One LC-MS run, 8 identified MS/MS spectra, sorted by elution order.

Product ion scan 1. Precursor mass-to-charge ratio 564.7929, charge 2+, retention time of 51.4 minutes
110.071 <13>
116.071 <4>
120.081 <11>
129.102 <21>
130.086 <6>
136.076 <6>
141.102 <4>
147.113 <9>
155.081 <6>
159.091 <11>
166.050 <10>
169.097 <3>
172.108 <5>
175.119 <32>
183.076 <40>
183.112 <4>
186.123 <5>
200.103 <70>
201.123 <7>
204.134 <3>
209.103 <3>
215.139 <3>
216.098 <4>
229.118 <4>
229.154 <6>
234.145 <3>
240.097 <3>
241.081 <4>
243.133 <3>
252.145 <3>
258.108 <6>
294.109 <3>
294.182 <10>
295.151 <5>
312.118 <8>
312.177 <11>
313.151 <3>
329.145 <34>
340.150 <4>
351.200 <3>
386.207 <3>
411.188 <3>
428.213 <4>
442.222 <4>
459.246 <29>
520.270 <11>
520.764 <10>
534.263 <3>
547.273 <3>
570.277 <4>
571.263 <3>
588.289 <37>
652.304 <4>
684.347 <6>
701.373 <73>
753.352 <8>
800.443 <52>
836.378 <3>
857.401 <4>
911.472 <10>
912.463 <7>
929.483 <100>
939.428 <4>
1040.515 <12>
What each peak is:
- y1 +R, 175.119
- y2 +H, 312.177
- y3 +F, 459.246
- y4 +E, 588.289
- y5 +L, 701.373
- y6 +V, 800.443
- y7 +E, 929.483
- b2 +AQ, 200.103
- b3 +E, 329.145
- b4 +V, 428.213
- y2-NH3, 295.151
- y3-NH3, 442.222
- y4-H2O, 570.277
- y4-NH3, 571.263
- y5-NH3, 684.347
- y7-H2O, 911.472
- y7-NH3, 912.463
- y8-NH3, 1040.515
- y8-H2O(2+), 520.270
- y8-NH3(2+), 520.764
- b2-NH3, 183.076
- b3-NH3, 312.118
- b4-NH3, 411.188
- a2, 172.108
- internal EV-CO, 201.123
- internal LE-CO, 215.139
- internal EV, 229.118
- internal QE-H2O, 240.097
- internal LE, 243.133
- internal QE, 258.108
- immonium H, 110.071
- immonium F, 120.081
Possible sequences:
  AQEVLEFHR | very strong, 99%
Calculated mass: 1127.5724 Da
Precursor mass error: -1.0 ppm
Explained intensity: 79%
Taxon: Bos taurus

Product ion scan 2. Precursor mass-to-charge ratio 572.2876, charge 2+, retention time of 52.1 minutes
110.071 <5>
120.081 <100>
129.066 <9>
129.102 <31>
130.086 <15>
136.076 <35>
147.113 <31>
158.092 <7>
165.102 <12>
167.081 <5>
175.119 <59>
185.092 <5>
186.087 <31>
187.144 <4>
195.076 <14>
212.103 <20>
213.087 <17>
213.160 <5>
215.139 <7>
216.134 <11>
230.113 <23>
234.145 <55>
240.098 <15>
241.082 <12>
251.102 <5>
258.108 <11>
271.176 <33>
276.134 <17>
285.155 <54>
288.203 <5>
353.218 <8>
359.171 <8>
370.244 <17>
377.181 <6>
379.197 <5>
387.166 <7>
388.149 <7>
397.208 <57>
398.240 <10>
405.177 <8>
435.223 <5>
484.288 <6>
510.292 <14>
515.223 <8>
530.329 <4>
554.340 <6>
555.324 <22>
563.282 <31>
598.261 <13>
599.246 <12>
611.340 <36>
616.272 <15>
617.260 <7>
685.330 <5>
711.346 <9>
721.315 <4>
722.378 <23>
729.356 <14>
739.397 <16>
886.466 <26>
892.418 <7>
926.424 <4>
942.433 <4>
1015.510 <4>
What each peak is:
- y1 +K, 147.113
- y2 +S, 234.145
- y3 +Y, 397.208
- y4 +I, 510.292
- y5 +T, 611.340
- y6 +Q, 739.397
- y7 +F, 886.466
- y8 +E, 1015.510
- b2 +QE, 258.108
- b3 +F, 405.177
- y1-H2O, 129.102
- y1-NH3, 130.086
- y2-H2O, 216.134
- y3-H2O, 379.197
- y6-NH3, 722.378
- y7-NH3(2+), 435.223
- b2-H2O, 240.098
- b2-NH3, 241.082
- b3-H2O, 387.166
- b3-NH3, 388.149
- b4-H2O, 515.223
- b5-H2O, 616.272
- b5-NH3, 617.260
- b6-H2O, 729.356
- b7-H2O, 892.418
- a2, 230.113
- a3, 377.181
- p-H2O(2+), 563.282
- internal TI-CO, 187.144
- internal TI, 215.139
- internal YS, 251.102
- internal FQ, 276.134
- immonium F, 120.081
- immonium Y, 136.076
Possible sequences:
  QEFQTIYSK | very strong, 99%
Calculated mass: 1142.5608 Da
Precursor mass error: -0.1 ppm
Explained intensity: 62%
Taxon: Bos taurus

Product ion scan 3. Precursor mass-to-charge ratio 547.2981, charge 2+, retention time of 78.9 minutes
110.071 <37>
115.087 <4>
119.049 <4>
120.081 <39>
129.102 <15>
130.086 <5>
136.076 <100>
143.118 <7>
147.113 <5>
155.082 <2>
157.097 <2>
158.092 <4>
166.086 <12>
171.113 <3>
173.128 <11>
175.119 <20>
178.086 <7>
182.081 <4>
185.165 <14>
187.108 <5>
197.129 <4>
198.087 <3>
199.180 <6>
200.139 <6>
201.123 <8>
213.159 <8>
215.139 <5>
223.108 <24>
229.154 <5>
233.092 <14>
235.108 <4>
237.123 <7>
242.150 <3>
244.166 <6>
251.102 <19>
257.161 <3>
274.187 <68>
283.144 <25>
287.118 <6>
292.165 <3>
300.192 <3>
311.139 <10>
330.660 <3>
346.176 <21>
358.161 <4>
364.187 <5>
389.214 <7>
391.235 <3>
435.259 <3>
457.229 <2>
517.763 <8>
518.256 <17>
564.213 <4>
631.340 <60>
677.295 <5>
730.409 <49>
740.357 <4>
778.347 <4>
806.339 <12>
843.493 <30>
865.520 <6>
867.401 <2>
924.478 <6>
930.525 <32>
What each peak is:
- y1 +R, 175.119
- y2 +V, 274.187
- y3 +D, 389.214
- y4 +E, 518.256
- y5 +L, 631.340
- y6 +V, 730.409
- y7 +L, 843.493
- y8 +S, 930.525
- b2 +YS, 251.102
- b3 +L, 364.187
- y1-NH3, 158.092
- y2-NH3, 257.161
- b2-H2O, 233.092
- b3-H2O, 346.176
- a2, 223.108
- internal SL-CO, 173.128
- internal LV-CO, 185.165
- internal SL, 201.123
- internal LV, 213.159
- internal SLV, 300.192
- internal LED, 358.161
- internal VLED, 457.229
- immonium Y, 136.076
Possible sequences:
  YSLVLEDVR | very strong, 99%
Calculated mass: 1092.5815 Da
Precursor mass error: +0.1 ppm
Explained intensity: 63%
Taxon: Bos taurus

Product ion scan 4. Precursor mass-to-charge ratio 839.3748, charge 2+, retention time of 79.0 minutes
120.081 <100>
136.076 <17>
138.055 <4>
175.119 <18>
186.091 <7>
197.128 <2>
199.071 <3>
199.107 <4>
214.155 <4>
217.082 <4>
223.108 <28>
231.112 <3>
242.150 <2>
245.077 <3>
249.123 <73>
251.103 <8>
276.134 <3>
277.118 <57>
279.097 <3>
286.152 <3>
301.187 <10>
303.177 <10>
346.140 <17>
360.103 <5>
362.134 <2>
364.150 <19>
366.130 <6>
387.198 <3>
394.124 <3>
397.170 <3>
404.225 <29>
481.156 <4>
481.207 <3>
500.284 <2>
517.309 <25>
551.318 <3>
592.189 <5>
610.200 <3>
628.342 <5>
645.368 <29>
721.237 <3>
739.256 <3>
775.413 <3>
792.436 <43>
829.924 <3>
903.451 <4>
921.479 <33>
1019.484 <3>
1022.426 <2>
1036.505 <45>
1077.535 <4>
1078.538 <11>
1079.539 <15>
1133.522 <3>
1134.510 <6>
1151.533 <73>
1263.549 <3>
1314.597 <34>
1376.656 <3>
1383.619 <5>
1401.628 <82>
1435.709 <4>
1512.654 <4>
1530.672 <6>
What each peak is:
- y1 +R, 175.119
- y2 +Q, 303.177
- y3 +T, 404.225
- y4 +L, 517.309
- y5 +Q, 645.368
- y6 +F, 792.436
- y7 +E, 921.479
- y8 +D, 1036.505
- y9 +D, 1151.533
- y10 +Y, 1314.597
- y11 +S, 1401.628
- y12 +E, 1530.672
- b2 +FE, 277.118
- b3 +S, 364.150
- y2-NH3, 286.152
- y3-NH3, 387.198
- y4-NH3, 500.284
- y5-NH3, 628.342
- y6-NH3, 775.413
- y8-NH3, 1019.484
- y9-H2O, 1133.522
- y9-NH3, 1134.510
- y11-H2O, 1383.619
- y12-H2O, 1512.654
- b3-H2O, 346.140
- b6-H2O, 739.256
- a2, 249.123
- internal ES-H2O, 199.071
- internal QL-CO, 214.155
- internal ES, 217.082
- internal SY-CO, 223.108
- internal QL, 242.150
- internal DE, 245.077
- internal SY, 251.103
- internal FQ, 276.134
- internal YD, 279.097
- internal DDE, 360.103
- internal SYD, 366.130
- internal YDD, 394.124
- internal SYDD, 481.156
- immonium F, 120.081
- immonium Y, 136.076
Possible sequences:
  FESYDDEFQLTQR | very strong, 99%
Calculated mass: 1676.7318 Da
Precursor mass error: +1.9 ppm
Explained intensity: 89%
Taxon: Bos taurus

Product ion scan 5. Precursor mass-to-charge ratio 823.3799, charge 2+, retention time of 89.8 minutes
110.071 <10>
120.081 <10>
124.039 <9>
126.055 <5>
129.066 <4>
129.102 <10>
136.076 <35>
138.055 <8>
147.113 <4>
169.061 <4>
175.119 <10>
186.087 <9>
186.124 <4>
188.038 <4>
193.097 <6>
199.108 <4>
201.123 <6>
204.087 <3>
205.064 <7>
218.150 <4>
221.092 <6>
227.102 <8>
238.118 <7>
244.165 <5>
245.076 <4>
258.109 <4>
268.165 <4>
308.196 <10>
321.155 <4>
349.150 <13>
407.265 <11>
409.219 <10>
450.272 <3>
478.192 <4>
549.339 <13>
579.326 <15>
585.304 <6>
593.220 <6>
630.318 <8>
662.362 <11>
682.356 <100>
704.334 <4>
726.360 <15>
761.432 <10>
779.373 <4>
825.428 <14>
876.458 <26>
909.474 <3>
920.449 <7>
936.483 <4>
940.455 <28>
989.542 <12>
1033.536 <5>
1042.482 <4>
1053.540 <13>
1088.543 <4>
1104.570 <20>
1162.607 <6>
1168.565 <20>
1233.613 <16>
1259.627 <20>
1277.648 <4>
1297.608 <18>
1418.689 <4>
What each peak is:
- y1 +R, 175.119
- y3 +SF, 409.219
- y5 +GL, 579.326
- y6 +M[+15.9949], 726.360
- y7 +V, 825.428
- y8 +D, 940.455
- y9 +I, 1053.540
- y10 +D, 1168.565
- y11 +E, 1297.608
- b2 +YG, 221.092
- b3 +Q, 349.150
- b4 +E, 478.192
- b5 +D, 593.220
- y6-CH4SO, 662.362
- y7-CH4SO, 761.432
- y8-CH4SO, 876.458
- y9-CH4SO, 989.542
- y10-CH4SO, 1104.570
- y11-CH4SO, 1233.613
- y12-H2O(2+), 704.334
- y13-CH4SO, 1418.689
- a2, 193.097
- a3, 321.155
- immonium F, 120.081
- immonium Y, 136.076
Possible sequences:
  YGQEDIDVM[+15.9949]GLSFR | very strong, 99%
Calculated mass: 1644.7454 Da
Precursor mass error: -0.1 ppm
Explained intensity: 49%
Taxon: Bos taurus

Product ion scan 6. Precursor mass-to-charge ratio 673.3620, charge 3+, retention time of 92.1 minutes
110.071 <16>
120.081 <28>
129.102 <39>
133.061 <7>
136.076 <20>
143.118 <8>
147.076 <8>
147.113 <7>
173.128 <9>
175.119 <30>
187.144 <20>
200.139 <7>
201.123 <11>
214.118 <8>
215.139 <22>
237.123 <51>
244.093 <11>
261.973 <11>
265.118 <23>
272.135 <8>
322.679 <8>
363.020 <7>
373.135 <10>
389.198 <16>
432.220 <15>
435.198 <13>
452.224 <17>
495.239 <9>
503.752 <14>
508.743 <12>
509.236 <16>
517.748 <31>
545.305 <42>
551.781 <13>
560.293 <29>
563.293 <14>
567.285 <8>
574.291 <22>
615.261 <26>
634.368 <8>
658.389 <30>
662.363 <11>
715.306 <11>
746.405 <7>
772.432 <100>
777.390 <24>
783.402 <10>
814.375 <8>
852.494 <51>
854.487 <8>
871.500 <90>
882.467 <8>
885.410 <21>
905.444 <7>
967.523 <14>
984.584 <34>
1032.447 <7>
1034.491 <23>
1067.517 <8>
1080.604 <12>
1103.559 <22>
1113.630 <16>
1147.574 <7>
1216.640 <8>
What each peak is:
- y1 +R, 175.119
- y3 +QE, 432.220
- y4 +I, 545.305
- y5 +I, 658.389
- y6 +N, 772.432
- y7 +V, 871.500
- y8 +I, 984.584
- y9 +E, 1113.630
- b2 +RD, 272.135
- b3 +Y, 435.198
- b4 +K, 563.293
- b5 +V, 662.363
- b6 +D, 777.390
- b6(2+), 389.198
- b7 +Q, 905.444
- b8 +E, 1034.491
- b8(2+), 517.748
- b9 +I, 1147.574
- b9(2+), 574.291
- b5-H2O(2+), 322.679
- b8-H2O(2+), 508.743
- b8-NH3(2+), 509.236
- a5, 634.368
- internal VN, 214.118
- internal DQ, 244.093
- internal DQE, 373.135
- immonium Y, 136.076
Possible sequences:
  RDYKVDQEIVNIIQER | very strong, 99%
Calculated mass: 2017.0593 Da
Precursor mass error: +2.4 ppm
Explained intensity: 52%
Taxon: Bos taurus

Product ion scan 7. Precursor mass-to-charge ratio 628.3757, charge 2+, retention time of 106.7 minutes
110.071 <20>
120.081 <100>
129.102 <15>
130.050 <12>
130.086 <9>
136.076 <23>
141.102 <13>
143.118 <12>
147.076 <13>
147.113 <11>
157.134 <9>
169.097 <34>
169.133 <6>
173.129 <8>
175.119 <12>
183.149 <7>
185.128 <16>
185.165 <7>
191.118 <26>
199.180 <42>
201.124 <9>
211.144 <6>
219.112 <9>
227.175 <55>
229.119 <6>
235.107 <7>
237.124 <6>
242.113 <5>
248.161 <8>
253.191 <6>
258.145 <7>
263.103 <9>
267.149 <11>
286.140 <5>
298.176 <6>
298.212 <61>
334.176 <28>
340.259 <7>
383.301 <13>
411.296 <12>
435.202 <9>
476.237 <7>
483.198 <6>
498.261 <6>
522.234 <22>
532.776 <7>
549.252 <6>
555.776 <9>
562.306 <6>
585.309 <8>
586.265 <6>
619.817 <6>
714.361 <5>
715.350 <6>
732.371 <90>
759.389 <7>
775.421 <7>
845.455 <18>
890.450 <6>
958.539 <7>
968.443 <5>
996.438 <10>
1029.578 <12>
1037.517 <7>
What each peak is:
- y1 +K, 147.113
- y3 +C[+57.0215]Q, 435.202
- y4 +S, 522.234
- y6 +PL, 732.371
- y7 +L, 845.455
- y8 +L, 958.539
- y9 +A, 1029.578
- b2 +LL, 227.175
- b3 +A, 298.212
- b4 +L, 411.296
- y1-H2O, 129.102
- y1-NH3, 130.086
- y2-NH3, 258.145
- y6-H2O, 714.361
- y6-NH3, 715.350
- a2, 199.180
- a4, 383.301
- internal PLS, 298.176
- internal PLSC[+57.0215]Q, 586.265
Possible sequences:
  LLALLPLSC[+57.0215]QK | very strong, 99%
Calculated mass: 1254.7370 Da
Precursor mass error: -0.1 ppm
Explained intensity: 43%
Taxon: Bos taurus

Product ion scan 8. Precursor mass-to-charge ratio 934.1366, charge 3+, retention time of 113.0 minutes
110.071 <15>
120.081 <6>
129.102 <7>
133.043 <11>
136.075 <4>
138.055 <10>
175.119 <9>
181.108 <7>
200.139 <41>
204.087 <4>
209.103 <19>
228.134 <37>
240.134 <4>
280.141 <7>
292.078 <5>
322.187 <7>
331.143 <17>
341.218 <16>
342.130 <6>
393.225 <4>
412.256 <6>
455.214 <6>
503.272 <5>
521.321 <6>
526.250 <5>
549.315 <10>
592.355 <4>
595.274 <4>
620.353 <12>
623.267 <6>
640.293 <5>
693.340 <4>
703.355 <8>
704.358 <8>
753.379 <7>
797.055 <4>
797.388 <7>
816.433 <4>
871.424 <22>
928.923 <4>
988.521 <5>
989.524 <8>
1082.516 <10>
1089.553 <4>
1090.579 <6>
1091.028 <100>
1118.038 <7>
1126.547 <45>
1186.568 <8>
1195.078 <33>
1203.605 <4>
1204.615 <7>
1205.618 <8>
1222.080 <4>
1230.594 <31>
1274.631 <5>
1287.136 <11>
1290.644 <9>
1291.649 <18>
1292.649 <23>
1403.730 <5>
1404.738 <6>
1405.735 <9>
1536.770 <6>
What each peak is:
- y1 +R, 175.119
- y10(2+), 693.340
- y13(2+) +NIE, 871.424
- y17(2+), 1091.028
- y18(2+) +A, 1126.547
- y19(2+) +H, 1195.078
- y20(2+) +A, 1230.594
- y21(2+) +I, 1287.136
- b2 +NI, 228.134
- b3 +I, 341.218
- b4 +A, 412.256
- b5 +H, 549.315
- b6 +A, 620.353
- y17-NH3(2+), 1082.516
- y18-NH3(2+), 1118.038
- y19-NH3(2+), 1186.568
- y20-NH3(2+), 1222.080
- a2, 200.139
- a5, 521.321
- a6, 592.355
- internal AH-CO, 181.108
- internal AH, 209.103
- internal AHA, 280.141
- internal IAH, 322.187
- internal IAHA, 393.225
- immonium H, 110.071
- immonium Y, 136.075
Possible sequences:
  NIIAHAPNLDNIELYWNSYNNRR | strong, 90%
Calculated mass: 2799.3841 Da
Precursor mass error: +1.4 ppm
Explained intensity: 64%
Taxon: Bos taurus
Likely also present: AVC[+57.0215]MLSNTTAIAEAWAR (2+), giving b3 331.143, y4 503.272, y6 703.355, y7 816.433, y9 988.521, y11 1203.605, y12 1290.644, y13 1403.730

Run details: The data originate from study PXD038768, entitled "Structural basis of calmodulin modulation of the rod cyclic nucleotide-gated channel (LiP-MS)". The sample comes from Bos taurus. Recorded for this sample: material: rod outer segment membranes. The protease used was trypsin. Fragmentation: HCD; instrument: Orbitrap Exploris 480.